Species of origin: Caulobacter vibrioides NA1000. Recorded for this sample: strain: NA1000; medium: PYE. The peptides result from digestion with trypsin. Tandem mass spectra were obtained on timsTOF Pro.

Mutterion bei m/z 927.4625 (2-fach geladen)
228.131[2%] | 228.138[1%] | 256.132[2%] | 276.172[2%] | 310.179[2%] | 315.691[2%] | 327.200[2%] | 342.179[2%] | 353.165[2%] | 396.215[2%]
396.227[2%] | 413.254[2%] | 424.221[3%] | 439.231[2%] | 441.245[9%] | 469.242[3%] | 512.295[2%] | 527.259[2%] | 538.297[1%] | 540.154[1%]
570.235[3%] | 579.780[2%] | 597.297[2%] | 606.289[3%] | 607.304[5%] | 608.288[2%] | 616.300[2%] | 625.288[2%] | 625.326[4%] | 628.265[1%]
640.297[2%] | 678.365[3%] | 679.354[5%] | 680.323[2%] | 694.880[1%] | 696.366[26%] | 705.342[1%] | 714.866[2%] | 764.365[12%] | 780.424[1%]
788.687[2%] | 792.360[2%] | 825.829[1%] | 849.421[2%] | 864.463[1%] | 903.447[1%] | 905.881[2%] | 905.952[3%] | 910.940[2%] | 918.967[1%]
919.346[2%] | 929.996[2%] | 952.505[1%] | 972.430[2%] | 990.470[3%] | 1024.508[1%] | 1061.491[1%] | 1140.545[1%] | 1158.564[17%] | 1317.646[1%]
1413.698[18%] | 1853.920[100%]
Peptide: GVAVNPSAPASPTVTDDGAK
Confidence in the match: high, 99%
Also possible: n/a
Formula: C78H128N22O30 | Calculated mass: 1852.9167 Da | Matched intensity: 75% | Bonds covered: 11 of 19 | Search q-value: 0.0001 | Source protein: TonB-dependent maltose outer membrane transporter malA (malA, A0A0H3C8W8) | Protein positions: 599-618 | Protein's organism: Caulobacter vibrioides | Stretches of unproven order: G1-V2, P12-T13, V14-K20
Peaks accounted for:
228.131[2%] "b3" | 228.138[1%] "unassigned" | 256.132[2%] "unassigned" | 276.172[2%] "unassigned" | 310.179[2%] "unassigned" | 315.691[2%] "unassigned" | 327.200[2%] "b4" | 342.179[2%] "unassigned" | 353.165[2%] "unassigned" | 396.215[2%] "unassigned"
396.227[2%] "unassigned" | 413.254[2%] "unassigned" | 424.221[3%] "b5-NH3" | 439.231[2%] "unassigned" | 441.245[9%] "b5" | 469.242[3%] "unassigned" | 512.295[2%] "unassigned" | 527.259[2%] "unassigned" | 538.297[1%] "b6" | 540.154[1%] "unassigned"
570.235[3%] "unassigned" | 579.780[2%] "y12^2+" | 597.297[2%] "unassigned" | 606.289[3%] "y13-H2O^2+" | 607.304[5%] "unassigned" | 608.288[2%] "unassigned" | 616.300[2%] "unassigned" | 625.288[2%] "unassigned" | 625.326[4%] "b7" | 628.265[1%] "unassigned"
640.297[2%] "unassigned" | 678.365[3%] "b8-H2O" | 679.354[5%] "b8-NH3" | 680.323[2%] "unassigned" | 694.880[1%] "unassigned" | 696.366[26%] "b8" | 705.342[1%] "y7" | 714.866[2%] "unassigned" | 764.365[12%] "y16^2+" | 780.424[1%] "unassigned"
788.687[2%] "unassigned" | 792.360[2%] "unassigned" | 825.829[1%] "unassigned" | 849.421[2%] "y18^2+" | 864.463[1%] "b10" | 903.447[1%] "y9" | 905.881[2%] "unassigned" | 905.952[3%] "unassigned" | 910.940[2%] "unassigned" | 918.967[1%] "precursor-NH3^2+"
919.346[2%] "unassigned" | 929.996[2%] "unassigned" | 952.505[1%] "unassigned" | 972.430[2%] "unassigned" | 990.470[3%] "y10" | 1024.508[1%] "unassigned" | 1061.491[1%] "y11" | 1140.545[1%] "y12-H2O" | 1158.564[17%] "y12" | 1317.646[1%] "unassigned"
1413.698[18%] "y15" | 1853.920[100%] "precursor"